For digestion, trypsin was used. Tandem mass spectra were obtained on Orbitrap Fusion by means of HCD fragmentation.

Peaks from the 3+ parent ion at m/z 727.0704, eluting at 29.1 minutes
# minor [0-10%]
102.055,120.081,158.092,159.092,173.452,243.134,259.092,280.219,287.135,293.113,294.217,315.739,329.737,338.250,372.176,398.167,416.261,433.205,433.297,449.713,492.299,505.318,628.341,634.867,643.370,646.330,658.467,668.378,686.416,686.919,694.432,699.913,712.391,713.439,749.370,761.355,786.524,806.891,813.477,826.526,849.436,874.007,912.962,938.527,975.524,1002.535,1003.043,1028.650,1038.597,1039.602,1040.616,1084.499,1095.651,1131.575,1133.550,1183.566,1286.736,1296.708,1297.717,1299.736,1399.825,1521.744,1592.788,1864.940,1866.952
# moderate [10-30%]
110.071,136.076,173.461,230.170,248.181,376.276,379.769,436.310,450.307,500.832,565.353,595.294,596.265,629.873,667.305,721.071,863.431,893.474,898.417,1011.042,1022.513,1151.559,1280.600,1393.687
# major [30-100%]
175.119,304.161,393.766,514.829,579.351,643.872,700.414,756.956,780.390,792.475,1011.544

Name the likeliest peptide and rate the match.
[TMT6plex]-K[TMT6plex]AQLEEEIIAYEER
How sure: 99%

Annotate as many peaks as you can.
  102.055 imm E
  136.076 imm Y
  158.092 y1-NH3
  175.119 y1
  230.170 intact tag
  243.134 internal-LE
  259.092 internal-EE
  287.135 y2-NH3
  293.113 internal-YE
  294.217 b1++
  304.161 y2
  329.737 b2++
  372.176 internal-LEE
  393.766 b3++
  433.205 y3
  450.307 b4++
  514.829 b5++
  579.351 b6++
  596.265 y4
  634.867 b7-H2O++
  643.872 b7++
  658.467 b2
  667.305 y5
  700.414 b8++
  721.071 precursor-H2O+++
  756.956 b9++
  780.390 y6
  786.524 b3
  792.475 b10++
  874.007 b11++
  893.474 y7
  938.527 b12++
  1003.043 b13++
  1022.513 y8
  1028.650 b5
  1133.550 y9-H2O
  1151.559 y9
  1280.600 y10
  1286.736 b7
  1393.687 y11
  1399.825 b8
  1521.744 y12
  1592.788 y13

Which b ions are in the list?
b1, b2, b3, b4, b5, b6, b7, b8, b9, b10, b11, b12 and b13.

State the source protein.
Polyamine-modulated factor 1-binding protein 1 (PMFBP1, Q8TBY8), residues 773 to 786.

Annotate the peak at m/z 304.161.
Ion: y2. m/z: 304.161. Corresponds to the last 2 residues (ER), charge 1+.